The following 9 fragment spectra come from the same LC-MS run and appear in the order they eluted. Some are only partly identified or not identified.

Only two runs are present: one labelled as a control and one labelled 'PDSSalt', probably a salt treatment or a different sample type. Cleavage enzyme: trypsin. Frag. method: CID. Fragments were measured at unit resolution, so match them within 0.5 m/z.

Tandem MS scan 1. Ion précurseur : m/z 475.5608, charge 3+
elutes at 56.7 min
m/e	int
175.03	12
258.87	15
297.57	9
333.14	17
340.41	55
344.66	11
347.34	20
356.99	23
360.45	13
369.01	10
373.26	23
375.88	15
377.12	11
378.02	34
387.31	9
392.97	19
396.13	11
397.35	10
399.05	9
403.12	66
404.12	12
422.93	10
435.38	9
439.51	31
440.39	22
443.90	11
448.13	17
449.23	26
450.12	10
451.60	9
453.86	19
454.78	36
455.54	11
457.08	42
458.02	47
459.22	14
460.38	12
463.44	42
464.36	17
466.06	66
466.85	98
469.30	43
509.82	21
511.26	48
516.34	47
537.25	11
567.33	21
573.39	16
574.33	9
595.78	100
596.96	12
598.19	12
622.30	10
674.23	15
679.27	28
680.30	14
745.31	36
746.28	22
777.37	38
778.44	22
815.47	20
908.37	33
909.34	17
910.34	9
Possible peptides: {"YAFEYAYLNNR at M+1": "99%"}
Explained intensity: 44%
Measured neutral mass: 1423.661 Da (M+1 peak)
Order taken from the database: Y1-A2, F3-E4
Peak labels:
175.03 y1
258.87 y4 2+
340.41 y5 2+
373.26 b6 2+
375.88 y6 2+
403.12 y3
404.12 y3 M+1
454.78 b7 2+
457.08 y7 2+
469.30 p-H2O 3+
511.26 b4 or b8 2+
516.34 y4
595.78 y9 2+
674.23 b5
679.27 y5
680.30 y5 M+1
745.31 b6
746.28 b6 M+1
908.37 b7
909.34 b7 M+1

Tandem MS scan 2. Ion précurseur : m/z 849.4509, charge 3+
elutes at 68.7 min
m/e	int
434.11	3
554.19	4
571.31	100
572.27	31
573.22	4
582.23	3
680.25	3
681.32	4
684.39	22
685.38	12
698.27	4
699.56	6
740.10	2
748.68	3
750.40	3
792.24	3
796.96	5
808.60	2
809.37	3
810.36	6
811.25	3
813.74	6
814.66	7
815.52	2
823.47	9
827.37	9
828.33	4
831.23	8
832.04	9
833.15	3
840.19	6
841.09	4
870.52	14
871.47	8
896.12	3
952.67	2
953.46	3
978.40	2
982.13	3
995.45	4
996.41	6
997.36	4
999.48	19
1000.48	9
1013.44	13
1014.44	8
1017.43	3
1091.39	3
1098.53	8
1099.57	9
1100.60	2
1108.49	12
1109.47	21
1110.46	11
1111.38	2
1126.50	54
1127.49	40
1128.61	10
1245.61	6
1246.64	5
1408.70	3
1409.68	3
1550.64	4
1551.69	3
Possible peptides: not identified
Measured neutral mass: 2545.331 Da

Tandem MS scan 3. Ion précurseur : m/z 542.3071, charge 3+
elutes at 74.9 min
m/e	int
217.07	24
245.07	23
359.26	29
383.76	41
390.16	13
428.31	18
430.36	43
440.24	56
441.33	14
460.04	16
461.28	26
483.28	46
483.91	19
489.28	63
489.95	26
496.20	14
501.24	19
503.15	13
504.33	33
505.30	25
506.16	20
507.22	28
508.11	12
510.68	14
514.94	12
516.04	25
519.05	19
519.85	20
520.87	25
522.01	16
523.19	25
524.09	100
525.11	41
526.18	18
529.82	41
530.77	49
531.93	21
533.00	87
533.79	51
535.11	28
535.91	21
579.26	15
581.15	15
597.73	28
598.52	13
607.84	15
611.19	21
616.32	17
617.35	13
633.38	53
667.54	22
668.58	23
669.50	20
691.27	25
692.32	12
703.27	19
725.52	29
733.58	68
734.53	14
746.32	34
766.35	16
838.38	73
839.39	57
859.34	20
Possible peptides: {"SAPPLLSLAASDAAALR at M+1": "90%"}
Explained intensity: 23%
Measured neutral mass: 1623.899 Da (M+1 peak)
Order taken from the database: S1-A2, P3-L6, S7-L8, A15-L16
Peak labels:
359.26 y3
390.16 b8 2+
430.36 y4
461.28 b10 2+
483.28 y5-H2O
501.24 y5
523.19 y11 2+
579.26 b6
597.73 b13 2+
616.32 y6
633.38 b14 2+
703.27 y7
725.52 b16 2+
733.58 y15 2+

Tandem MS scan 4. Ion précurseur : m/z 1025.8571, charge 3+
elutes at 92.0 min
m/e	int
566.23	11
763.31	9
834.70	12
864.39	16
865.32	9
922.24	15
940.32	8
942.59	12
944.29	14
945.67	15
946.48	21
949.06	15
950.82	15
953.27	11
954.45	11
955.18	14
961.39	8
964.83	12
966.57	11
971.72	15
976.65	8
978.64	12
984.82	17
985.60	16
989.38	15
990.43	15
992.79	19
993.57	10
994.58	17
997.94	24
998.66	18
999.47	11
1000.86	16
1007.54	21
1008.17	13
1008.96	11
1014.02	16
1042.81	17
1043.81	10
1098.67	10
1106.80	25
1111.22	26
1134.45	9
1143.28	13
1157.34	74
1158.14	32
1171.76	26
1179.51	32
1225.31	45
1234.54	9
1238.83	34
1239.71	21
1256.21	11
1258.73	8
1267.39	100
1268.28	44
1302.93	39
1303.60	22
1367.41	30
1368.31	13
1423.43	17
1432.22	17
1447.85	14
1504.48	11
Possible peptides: {"VLEEAGYTQDSTLALEDFVTIIDHPGLK at M+1": "85%", "something else": "15%"}
Explained intensity: 29%
Measured neutral mass: 3074.549 Da (M+1 peak)
Order taken from the database: L2-E3, D10-L13, A14-K28
Peak labels:
834.70 y15 2+
992.79 y27 3+
1042.81 y19 2+
1106.80 y20 2+
1157.34 y21 2+
1238.83 y22 2+
1267.39 y23 2+
1302.93 y24 2+
1367.41 y25 2+

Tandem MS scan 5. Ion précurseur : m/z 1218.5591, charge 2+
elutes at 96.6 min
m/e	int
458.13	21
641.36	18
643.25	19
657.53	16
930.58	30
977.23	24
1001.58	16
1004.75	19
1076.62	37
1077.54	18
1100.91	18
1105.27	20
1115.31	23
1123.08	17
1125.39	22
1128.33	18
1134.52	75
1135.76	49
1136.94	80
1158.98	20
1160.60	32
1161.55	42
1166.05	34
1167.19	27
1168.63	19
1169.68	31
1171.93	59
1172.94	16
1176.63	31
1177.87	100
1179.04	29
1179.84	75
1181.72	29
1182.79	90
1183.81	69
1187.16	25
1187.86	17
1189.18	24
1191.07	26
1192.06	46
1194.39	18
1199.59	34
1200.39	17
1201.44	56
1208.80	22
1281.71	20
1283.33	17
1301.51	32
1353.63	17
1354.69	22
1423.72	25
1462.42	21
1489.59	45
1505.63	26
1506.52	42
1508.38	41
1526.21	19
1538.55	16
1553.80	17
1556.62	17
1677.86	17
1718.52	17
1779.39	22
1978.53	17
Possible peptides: {"ADFGNYNDDAAFGFLC[+57.0215]QALLGR at M+1": "90%"}
Explained intensity: 20%
Measured neutral mass: 2435.104 Da (M+1 peak)
Order taken from the database: F3-D8, G13-F14, L15-C16, Q17-A18, L19-R22
Peak labels:
458.13 y4
641.36 y11 2+
657.53 y6
930.58 y8
1125.39 y20 2+
1134.52 y10
1182.79 y21 2+
1281.71 y11
1301.51 b12
1423.72 y13
1505.63 b14
1538.55 y14

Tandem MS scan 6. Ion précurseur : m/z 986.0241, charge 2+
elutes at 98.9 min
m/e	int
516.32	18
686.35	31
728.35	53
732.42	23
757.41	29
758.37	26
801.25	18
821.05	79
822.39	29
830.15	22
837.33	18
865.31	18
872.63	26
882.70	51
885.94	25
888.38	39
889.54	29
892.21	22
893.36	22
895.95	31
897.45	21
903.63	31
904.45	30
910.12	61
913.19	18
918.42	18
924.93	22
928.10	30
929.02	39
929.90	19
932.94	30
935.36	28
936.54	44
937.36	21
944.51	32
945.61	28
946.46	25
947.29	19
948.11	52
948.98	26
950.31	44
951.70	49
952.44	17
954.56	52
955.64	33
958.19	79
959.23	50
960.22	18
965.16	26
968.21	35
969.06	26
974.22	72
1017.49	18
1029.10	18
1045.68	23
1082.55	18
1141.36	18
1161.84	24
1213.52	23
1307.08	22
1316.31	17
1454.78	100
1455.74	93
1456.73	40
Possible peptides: {"VTEWPDLLQMAAVDLIR at M+1": "99%"}
Explained intensity: 27%
Measured neutral mass: 1970.034 Da (M+1 peak)
Order taken from the database: V1-E3, P5-D6, A12-R17
Peak labels:
516.32 y4 or b4
686.35 y6
728.35 b6
757.41 y7
821.05 y14 2+
888.38 y8
954.56 b8
955.64 b8 M+1
1082.55 b9
1213.52 b10
1454.78 y13
1455.74 y13 M+1

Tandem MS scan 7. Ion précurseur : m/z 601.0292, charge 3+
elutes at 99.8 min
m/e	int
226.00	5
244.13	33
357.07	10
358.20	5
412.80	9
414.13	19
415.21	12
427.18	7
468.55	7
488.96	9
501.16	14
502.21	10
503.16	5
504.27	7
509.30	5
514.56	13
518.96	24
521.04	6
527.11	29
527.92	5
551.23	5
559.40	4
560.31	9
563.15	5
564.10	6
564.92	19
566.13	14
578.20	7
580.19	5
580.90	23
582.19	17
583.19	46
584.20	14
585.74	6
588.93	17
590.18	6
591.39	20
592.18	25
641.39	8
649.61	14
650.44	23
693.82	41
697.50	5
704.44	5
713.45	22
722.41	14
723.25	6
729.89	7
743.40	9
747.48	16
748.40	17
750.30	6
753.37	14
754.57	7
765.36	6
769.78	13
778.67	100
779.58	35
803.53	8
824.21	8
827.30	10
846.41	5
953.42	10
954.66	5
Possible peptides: {"LQTALLLAEVFVSGLPK at M+2": "99%"}
Explained intensity: 45%
Measured neutral mass: 1800.066 Da (M+2 peak)
Order taken from the database: L1-L6, F11-V12, S13-G14, P16-K17
Peak labels:
244.13 y2
357.07 y3
412.80 b8 2+
414.13 y4 or b4
501.16 y5
509.30 b5-H2O
527.11 b5 or b10 2+
580.19 y11 2+
583.19 y6-NH3
584.20 y6-NH3 M+1
591.39 b11-H2O 2+
693.82 y13 2+ or b13 2+
722.41 b14 2+
747.48 y7
753.37 b7
778.67 b15 2+
846.41 y8
953.42 b9

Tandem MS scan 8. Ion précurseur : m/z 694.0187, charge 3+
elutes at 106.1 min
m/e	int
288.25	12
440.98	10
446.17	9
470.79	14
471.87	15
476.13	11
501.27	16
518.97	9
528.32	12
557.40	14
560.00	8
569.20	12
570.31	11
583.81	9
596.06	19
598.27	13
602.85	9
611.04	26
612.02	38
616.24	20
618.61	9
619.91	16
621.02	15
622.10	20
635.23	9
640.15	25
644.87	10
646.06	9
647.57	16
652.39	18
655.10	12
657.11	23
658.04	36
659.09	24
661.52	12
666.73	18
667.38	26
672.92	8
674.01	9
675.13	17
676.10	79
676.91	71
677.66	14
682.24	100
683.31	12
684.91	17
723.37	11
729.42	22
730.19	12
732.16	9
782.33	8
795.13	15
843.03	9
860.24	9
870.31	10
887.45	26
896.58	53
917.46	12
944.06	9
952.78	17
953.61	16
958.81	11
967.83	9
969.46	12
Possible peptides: {"VDSPAVEAAFESFIDNVLR at M+1": "85%", "something else": "15%"}
Explained intensity: 18%
Measured neutral mass: 2079.034 Da (M+1 peak)
Order taken from the database: V1-V6, E7-F13, N16-V17, L18-R19
Peak labels:
288.25 y2
501.27 y4
569.20 b6
616.24 y5
676.10 b13 2+
729.42 y6
896.58 b17 2+

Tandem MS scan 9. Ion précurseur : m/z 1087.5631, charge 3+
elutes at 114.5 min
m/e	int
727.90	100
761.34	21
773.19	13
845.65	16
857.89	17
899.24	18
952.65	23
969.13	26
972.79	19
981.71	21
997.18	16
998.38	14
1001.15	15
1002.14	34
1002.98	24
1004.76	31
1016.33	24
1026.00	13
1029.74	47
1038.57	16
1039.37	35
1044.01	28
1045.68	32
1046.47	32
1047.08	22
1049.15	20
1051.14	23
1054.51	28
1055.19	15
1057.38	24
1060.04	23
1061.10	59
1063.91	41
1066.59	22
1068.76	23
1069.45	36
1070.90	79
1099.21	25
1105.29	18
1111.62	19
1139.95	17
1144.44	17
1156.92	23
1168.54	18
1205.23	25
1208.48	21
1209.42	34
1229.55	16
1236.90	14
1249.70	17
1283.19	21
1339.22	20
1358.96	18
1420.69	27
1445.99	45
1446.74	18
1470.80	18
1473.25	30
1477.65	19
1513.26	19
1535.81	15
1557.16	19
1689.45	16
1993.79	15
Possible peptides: {"NIAAPLDPSSFSDAIVQIYLDNAGDLELVAK at M+1": "60%", "something else": "40%"}
Measured neutral mass: 3259.667 Da (M+1 peak)
Peak labels:
1002.14 b19 2+
1029.74 y10
1144.44 y11
1208.48 b23 2+
1283.19 y24 2+
1420.69 y13
1445.99 y27 2+
1557.16 b30 2+